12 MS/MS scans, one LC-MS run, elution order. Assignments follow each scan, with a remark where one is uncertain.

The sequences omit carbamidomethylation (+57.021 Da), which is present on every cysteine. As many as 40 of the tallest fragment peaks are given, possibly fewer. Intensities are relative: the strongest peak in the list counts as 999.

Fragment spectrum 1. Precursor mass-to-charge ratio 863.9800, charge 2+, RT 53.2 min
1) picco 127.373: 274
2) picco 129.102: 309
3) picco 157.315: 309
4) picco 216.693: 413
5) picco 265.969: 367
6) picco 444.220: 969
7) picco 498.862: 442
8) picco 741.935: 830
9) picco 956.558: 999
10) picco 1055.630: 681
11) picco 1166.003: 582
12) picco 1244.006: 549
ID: NEKGELVALTVKPGDR picked at isotope +1 [strong, 90%]
PTMs: none
Molecular formula: C74H128N22O25
Theoretical neutral mass: 1724.9421 Da
Intensity explained: 52%
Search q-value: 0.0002
Assignments: y4 (444.220) | y9 (956.558) | y10 (1055.630) | y14 2+ (741.935)

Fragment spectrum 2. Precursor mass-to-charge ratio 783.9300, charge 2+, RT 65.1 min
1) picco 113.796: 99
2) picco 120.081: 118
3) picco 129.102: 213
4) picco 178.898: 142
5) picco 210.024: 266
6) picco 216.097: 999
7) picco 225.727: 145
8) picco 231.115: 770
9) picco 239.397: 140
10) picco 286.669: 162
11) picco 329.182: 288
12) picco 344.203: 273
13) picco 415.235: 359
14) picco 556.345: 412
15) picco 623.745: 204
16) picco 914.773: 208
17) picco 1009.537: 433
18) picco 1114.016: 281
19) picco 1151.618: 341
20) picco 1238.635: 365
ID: MVLAAAGGVNHDAIVK picked at isotope +1 [strong, 90%]
PTMs: none
Molecular formula: C68H116N20O20S
Theoretical neutral mass: 1564.8395 Da
Intensity explained: 38%
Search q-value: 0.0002
Assignments: y10 (1009.537) | y12 (1151.618) | b2 (231.115) | b3 (344.203) | b4 (415.235) | y1-H2O (129.102)

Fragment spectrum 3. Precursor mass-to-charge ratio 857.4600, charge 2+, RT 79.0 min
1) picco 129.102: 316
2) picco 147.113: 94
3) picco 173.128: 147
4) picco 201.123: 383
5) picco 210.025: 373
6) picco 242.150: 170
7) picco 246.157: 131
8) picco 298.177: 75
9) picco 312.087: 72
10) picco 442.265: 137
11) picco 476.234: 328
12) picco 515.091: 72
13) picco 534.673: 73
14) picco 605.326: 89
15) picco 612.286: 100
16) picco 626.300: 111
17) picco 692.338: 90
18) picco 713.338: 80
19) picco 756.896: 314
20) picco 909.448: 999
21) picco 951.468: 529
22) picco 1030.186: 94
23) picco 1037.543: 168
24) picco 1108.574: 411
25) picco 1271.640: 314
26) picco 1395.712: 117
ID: TVLQYAKPVTSCFAK picked at isotope +1 [very strong, 99%]
PTMs: only the fixed ones
Molecular formula: C78H125N19O22S
Theoretical neutral mass: 1711.8967 Da
Intensity explained: 64%
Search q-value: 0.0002
Assignments: y1 (147.113) | y5 (612.286) | y8 (909.448) | y9 (1037.543) | y10 (1108.574) | y11 (1271.640) | y13 2+ (756.896) | b2 (201.123) | b4 (442.265) | b5 (605.326) | y1-H2O (129.102) | a2 (173.128) | int(LQ) (242.150) | int(PVT) (298.177)

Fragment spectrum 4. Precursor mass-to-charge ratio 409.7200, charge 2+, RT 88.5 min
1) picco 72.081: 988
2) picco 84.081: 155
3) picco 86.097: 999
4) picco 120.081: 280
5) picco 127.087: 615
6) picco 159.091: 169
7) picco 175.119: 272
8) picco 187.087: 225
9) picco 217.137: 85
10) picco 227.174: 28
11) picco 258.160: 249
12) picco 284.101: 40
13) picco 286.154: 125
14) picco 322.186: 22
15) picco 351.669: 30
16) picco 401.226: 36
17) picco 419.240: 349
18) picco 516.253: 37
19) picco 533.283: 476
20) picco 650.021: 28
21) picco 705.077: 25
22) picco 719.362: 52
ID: GNINLMR picked at isotope +1 [moderate, 80%]; else GN(deam)INLMR [very weak, 10%]
Assignments, taking the likeliest candidate: y1 (175.119) | y3 (419.240) | y4 (533.283) | y4-NH3 (516.253) | imm L/I (86.097)

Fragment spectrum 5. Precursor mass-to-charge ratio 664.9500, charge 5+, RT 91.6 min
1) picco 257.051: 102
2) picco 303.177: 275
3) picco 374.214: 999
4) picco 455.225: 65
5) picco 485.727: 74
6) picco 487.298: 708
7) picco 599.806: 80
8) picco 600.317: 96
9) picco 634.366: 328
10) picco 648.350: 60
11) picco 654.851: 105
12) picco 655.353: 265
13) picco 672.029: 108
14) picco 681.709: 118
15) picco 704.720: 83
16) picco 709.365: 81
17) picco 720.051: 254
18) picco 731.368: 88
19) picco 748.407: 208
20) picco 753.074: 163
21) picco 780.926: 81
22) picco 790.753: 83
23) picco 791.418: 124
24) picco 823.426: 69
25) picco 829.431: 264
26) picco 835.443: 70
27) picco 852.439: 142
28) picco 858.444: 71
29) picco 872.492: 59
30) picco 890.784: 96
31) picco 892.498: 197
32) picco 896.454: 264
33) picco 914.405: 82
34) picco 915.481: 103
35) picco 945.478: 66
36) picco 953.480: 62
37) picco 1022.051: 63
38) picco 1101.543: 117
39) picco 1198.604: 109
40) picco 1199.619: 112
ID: GSPNVFKPRPGHSAKPWVVDVNDSNFLAGAR picked at isotope +1 [moderate, 80%]; else GSPNVFKPRPGHSAKPWVVDVN(deam)DSNFLAGAR [very weak, 5%]
Assignments, taking the likeliest candidate: y3 (303.177) | y4 (374.214) | y5 (487.298) | y6 (634.366) | y7 (748.407) | y8 (835.443) | b5 (455.225) | b15 2+ (780.926) | b18 3+ (648.350) | b22 3+ (790.753)

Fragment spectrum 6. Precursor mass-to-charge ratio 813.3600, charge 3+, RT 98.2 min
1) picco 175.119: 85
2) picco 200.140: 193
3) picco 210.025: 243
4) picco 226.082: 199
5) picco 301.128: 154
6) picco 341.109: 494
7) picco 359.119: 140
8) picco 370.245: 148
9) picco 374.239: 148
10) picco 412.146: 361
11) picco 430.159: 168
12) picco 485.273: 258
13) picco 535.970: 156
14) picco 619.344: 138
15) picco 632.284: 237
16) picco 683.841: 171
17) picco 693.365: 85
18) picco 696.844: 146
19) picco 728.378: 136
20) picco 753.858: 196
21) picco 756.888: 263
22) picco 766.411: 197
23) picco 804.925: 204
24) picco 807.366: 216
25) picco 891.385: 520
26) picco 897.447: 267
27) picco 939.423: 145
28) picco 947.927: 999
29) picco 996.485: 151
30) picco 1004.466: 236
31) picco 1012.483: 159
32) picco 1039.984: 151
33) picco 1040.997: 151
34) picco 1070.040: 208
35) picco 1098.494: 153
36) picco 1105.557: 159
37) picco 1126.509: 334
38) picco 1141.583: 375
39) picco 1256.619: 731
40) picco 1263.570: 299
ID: ENDAILCDDKHNDMFTELTR picked at isotope +1 [very strong, 99%]
PTMs: only the fixed ones
Molecular formula: C100H157N29O38S2
Theoretical neutral mass: 2436.0686 Da
Intensity explained: 57%
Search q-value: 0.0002
Assignments: y1 (175.119) | y5 (619.344) | y6 (766.411) | y7 (897.447) | y8 (1012.483) | y9 (1126.509) | y10 (1263.570) | y10 2+ (632.284) | y12 2+ (753.858) | y14 2+ (891.385) | y15 2+ (947.927) | y16 2+ (1004.466) | y17 2+ (1039.984) | b3 (359.119) | b4 (430.159) | y15-NH3 2+ (939.423) | b2-H2O (226.082) | b3-H2O (341.109) | b4-H2O (412.146) | parent-NH3 3+ (807.366)

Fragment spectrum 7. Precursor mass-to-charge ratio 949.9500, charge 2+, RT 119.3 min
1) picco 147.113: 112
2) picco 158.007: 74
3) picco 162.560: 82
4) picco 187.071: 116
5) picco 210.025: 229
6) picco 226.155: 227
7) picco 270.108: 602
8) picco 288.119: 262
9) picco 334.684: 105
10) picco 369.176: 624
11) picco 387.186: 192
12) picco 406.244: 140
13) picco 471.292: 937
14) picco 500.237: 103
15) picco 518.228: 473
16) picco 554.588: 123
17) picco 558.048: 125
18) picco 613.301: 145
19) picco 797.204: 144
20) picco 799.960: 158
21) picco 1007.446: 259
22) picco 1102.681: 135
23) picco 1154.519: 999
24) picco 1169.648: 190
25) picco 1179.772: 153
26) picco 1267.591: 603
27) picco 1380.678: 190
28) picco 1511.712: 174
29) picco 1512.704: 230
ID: DATVMLLFDNDEQMKK picked at isotope +1 [very strong, 99%]
PTMs: none
Molecular formula: C81H132N20O28S2
Theoretical neutral mass: 1896.8961 Da
Intensity explained: 65%
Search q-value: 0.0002
Assignments: y1 (147.113) | y3 (406.244) | y8 (1007.446) | y9 (1154.519) | y10 (1267.591) | y11 (1380.678) | y12 (1511.712) | b2 (187.071) | b3 (288.119) | b4 (387.186) | b5 (518.228) | b3-H2O (270.108) | b4-H2O (369.176) | b6-H2O (613.301) | y12 isotope (1512.704)

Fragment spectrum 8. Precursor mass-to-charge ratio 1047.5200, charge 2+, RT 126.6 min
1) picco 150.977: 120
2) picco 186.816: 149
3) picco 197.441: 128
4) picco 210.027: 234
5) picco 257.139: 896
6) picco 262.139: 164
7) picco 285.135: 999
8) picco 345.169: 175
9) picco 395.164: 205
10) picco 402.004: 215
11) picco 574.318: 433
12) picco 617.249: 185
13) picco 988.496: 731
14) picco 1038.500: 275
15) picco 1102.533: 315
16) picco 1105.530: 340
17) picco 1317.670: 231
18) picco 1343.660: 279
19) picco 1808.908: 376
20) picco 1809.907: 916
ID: HFTVEYTINPWMGGVVDK picked at isotope +1 [strong, 90%]
PTMs: none
Molecular formula: C97H141N23O27S
Theoretical neutral mass: 2092.0088 Da
Intensity explained: 56%
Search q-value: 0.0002
Assignments: y2 (262.139) | y6 (574.318) | y9 (988.496) | y10 (1102.533) | b2 (285.135) | b9 (1105.530) | a2 (257.139) | parent-NH3 2+ (1038.500)

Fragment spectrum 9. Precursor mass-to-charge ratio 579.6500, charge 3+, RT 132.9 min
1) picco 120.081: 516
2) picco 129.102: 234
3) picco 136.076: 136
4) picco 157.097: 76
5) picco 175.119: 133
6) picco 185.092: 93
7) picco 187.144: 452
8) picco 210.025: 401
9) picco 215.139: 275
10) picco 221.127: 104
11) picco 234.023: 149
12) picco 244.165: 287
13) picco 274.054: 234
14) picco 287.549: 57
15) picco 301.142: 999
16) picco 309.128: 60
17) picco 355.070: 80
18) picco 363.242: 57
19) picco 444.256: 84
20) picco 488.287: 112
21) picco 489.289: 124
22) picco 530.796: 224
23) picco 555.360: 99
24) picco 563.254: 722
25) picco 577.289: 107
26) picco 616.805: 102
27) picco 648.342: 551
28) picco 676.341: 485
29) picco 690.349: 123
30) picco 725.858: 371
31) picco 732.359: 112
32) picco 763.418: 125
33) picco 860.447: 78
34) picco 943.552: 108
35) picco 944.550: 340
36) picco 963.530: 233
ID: RDFSGIPSLFQPFPK picked at isotope +1 [strong, 90%]
PTMs: none
Molecular formula: C83H122N20O21
Theoretical neutral mass: 1734.9093 Da
Intensity explained: 41%
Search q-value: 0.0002
Assignments: y2 (244.165) | y4 (488.287) | y6 (763.418) | y8 (963.530) | y9 2+ (530.796) | b5 (563.254) | b6 (676.341) | y1-H2O (129.102) | a6 (648.342) | imm F (120.081)

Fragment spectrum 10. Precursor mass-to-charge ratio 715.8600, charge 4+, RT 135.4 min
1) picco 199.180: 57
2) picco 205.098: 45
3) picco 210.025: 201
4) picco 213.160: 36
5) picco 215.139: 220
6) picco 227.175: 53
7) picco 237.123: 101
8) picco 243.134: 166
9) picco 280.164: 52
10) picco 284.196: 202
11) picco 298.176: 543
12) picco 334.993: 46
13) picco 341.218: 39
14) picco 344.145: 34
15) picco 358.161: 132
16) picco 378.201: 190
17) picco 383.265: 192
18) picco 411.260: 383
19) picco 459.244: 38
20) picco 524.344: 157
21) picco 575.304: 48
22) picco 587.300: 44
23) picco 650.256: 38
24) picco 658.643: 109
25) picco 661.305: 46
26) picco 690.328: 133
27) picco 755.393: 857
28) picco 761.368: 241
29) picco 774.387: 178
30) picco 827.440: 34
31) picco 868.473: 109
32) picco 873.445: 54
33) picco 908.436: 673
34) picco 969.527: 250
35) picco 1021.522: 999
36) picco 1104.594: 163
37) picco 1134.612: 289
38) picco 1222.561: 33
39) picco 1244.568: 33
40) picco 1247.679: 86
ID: IEDVVEDYEKQITDNVTIPAQFHR picked at isotope +1 [moderate, 75%]; else IEDVVEDYEKQITDN(deam)VTIPAQFHR [very weak, 10%]
Assignments, taking the likeliest candidate: y3 (459.244) | y4 (587.300) | y6 (755.393) | y6 2+ (378.201) | y7 (868.473) | y8 (969.527) | b2 (243.134) | b3 (358.161) | y17-H2O 2+ (1021.522) | a2 (215.139) | int(EDV) (344.145) | int(VTIP) (411.260)

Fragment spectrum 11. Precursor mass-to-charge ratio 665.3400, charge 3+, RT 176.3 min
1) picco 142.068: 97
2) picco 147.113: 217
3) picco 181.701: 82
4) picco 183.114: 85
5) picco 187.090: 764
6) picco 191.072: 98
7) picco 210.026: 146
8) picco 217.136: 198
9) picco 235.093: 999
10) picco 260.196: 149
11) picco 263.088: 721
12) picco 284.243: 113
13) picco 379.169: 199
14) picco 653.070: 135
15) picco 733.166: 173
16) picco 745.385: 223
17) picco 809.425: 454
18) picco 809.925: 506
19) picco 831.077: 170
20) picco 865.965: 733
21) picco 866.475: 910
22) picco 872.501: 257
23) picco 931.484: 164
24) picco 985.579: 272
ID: MMIEDMEKLEAEVLALK picked at isotope +1 [strong, 90%]
PTMs: none
Molecular formula: C86H149N19O28S3
Theoretical neutral mass: 1991.9982 Da
Intensity explained: 57%
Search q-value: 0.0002
Assignments: y1 (147.113) | y2 (260.196) | y8 (872.501) | y9 (985.579) | y14 2+ (809.425) | y15 2+ (865.965) | y16 2+ (931.484) | b2 (263.088) | a2 (235.093) | y14 2+ isotope (809.925)

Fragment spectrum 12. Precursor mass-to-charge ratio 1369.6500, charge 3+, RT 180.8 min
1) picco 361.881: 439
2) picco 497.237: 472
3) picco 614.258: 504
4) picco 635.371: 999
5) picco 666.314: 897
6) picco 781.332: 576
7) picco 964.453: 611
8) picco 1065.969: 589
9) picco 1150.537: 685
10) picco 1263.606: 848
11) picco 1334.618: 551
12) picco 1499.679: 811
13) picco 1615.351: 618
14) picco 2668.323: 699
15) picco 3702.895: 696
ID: STELFLAEHPHMASEYTAN(deam)WLTIEALNAAIDFNEEK [weak, 55%]; else STELFLAEHPHMASEYTANWLTIEALNAAIDFNEEK picked at isotope +1 [very weak, 5%]
Assignments, taking the likeliest candidate: y5 (666.314) | y6 (781.332) | y10 (1150.537) | y11 (1263.606) | b19 2+ (1065.969)

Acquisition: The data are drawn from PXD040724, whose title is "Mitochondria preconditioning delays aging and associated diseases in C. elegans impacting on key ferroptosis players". Material from Caenorhabditis elegans was analysed. About 4000 worms per sample lysed with a TissueLyser II, in-solution tryptic digestion, micro-SPE clean-up, LC-MS/MS on a Q Exactive. Experimental condition: material: whole worms; extract: tryptic digest of worm lysate. The protease used was trypsin. Data were collected on Q Exactive.